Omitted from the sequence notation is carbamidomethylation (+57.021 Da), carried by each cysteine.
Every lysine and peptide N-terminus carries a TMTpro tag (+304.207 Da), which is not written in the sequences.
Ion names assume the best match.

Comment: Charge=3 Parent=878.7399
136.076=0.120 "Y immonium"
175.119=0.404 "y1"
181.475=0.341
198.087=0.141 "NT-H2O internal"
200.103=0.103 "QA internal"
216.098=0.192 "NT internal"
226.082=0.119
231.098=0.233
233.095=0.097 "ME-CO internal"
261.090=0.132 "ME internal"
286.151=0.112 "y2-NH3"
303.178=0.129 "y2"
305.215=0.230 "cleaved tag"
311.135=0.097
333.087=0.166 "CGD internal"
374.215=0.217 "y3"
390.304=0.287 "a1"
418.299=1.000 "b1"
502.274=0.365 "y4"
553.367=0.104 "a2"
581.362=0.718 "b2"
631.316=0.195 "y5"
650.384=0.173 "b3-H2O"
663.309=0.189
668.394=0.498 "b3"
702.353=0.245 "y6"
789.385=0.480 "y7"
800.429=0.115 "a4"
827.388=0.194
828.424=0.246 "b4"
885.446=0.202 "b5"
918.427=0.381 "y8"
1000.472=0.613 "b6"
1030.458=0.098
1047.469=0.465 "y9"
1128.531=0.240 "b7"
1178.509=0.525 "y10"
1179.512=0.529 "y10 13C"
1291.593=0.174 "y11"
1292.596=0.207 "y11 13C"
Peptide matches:
- LYSCGDQNTLMEESAEQAQR (99%)
Modifications: only the fixed ones; Intensity explained: 89%; Backbone bonds with an ion: 18 of 19; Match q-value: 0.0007; Neutral mass: 2633.198 Da; Cleavage: one end was not made by the enzyme; Residues the ladder does not order: N8-T9

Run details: Species in the dataset: Homo sapiens and Mus musculus. Sample conditions: run type: fraction series; material: hippocampus; tmt channels: wild type and Crbn knockout mice (4 each); fraction: 14. Digestion enzyme: trypsin. These are HCD spectra acquired on Orbitrap Eclipse.